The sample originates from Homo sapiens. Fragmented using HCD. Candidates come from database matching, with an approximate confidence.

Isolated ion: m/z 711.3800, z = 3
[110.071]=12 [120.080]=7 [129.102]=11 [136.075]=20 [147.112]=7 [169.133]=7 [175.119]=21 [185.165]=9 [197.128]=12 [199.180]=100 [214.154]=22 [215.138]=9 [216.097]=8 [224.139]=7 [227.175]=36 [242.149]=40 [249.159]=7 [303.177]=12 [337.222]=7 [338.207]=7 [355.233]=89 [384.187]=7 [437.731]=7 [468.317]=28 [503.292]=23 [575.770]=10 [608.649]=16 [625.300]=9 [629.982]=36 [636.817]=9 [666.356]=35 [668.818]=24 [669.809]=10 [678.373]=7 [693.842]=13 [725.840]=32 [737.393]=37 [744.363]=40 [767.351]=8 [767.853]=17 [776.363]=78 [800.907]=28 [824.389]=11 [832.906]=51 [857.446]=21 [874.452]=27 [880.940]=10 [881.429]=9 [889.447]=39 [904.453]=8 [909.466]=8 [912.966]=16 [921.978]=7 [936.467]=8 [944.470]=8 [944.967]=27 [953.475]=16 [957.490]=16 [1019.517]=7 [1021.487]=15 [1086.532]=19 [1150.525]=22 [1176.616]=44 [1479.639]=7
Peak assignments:
- y1 +R, 175.12
- y2 +Q, 303.18
- y4 +TV, 503.29
- y5 +Y, 666.36
- y6 +A, 737.39
- y7 +H, 874.45
- y7²⁺, 437.73
- y8 +M[Oxidation], 1021.49
- y9 +E, 1150.53
- y9²⁺, 575.77
- y10²⁺ +V, 625.30
- y11²⁺ +S, 668.82
- y12²⁺ +N, 725.84
- y13²⁺ +T, 776.36
- y14²⁺ +I, 832.91
- y15²⁺ +L, 889.45
- y16²⁺ +Q, 953.48
- b2 +LI, 227.18
- b3 +Q, 355.23
- b4 +L, 468.32
- y8-CH4SO, 957.49
- y9-CH4SO, 1086.53
- y11-CH4SO²⁺, 636.82
- y12-CH4SO²⁺, 693.84
- y13-CH4SO²⁺, 744.36
- y13-H2O²⁺, 767.35
- y13-NH3²⁺, 767.85
- y14-CH4SO²⁺, 800.91
- y14-NH3²⁺, 824.39
- y15-CH4SO²⁺, 857.45
- y15-NH3²⁺, 880.94
- y16-H2O²⁺, 944.47
- y16-NH3²⁺, 944.97
- b3-H2O, 337.22
- b3-NH3, 338.21
- a2, 199.18
- internal-IT-H2O, 197.13
- internal-IQ-CO, 214.15
- internal-IT, 215.14
- internal-TN, 216.10
- internal-IQ, 242.15
- immonium H, 110.07
- immonium Y, 136.08
Peptide: LIQLITNSVEM[Oxidation]HAYTVQR (strong, 90%)
PTMs: oxidation on M11
Matched intensity: 81%
From protein: AP-1 complex subunit gamma-1 (AP1G1, O43747)
Species: Homo sapiens
Residues whose order the peaks leave open: T15-V16